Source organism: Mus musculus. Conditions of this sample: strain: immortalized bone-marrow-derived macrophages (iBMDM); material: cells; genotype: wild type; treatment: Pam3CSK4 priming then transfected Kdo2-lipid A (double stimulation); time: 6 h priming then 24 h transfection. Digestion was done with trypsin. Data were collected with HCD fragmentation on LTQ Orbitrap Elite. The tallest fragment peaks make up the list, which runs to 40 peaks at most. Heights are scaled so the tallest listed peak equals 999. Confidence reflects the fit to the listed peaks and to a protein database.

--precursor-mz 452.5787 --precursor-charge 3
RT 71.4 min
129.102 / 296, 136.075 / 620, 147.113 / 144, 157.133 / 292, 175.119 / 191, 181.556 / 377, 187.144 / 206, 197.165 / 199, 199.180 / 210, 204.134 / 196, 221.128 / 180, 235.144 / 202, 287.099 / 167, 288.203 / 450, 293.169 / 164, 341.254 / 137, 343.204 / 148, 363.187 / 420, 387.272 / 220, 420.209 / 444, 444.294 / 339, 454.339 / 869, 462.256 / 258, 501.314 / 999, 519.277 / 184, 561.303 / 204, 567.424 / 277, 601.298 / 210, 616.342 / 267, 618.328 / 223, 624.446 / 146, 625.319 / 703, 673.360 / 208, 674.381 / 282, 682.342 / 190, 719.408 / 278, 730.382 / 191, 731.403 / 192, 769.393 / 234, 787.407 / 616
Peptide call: KFLD[Carbamidomethyl]GIYVSEK (very low, 30%) or K[Carbamidomethyl]FLDGIYVSEK (very low, 25%) or [Carbamidomethyl]-KFLDGIYVSEK (very low, 10%) or other (very low, 35%)
These differ only in where the modification sits.
Observed mass: 1354.714 Da
Peak identities (first sequence):
m/z 129.102: y1-H2O
m/z 136.075: immonium Y
m/z 147.113: y1
m/z 363.187: y3
m/z 462.256: y4
m/z 561.303: b4
m/z 601.298: b5-NH3
m/z 618.328: b5
m/z 625.319: y5
m/z 731.403: b6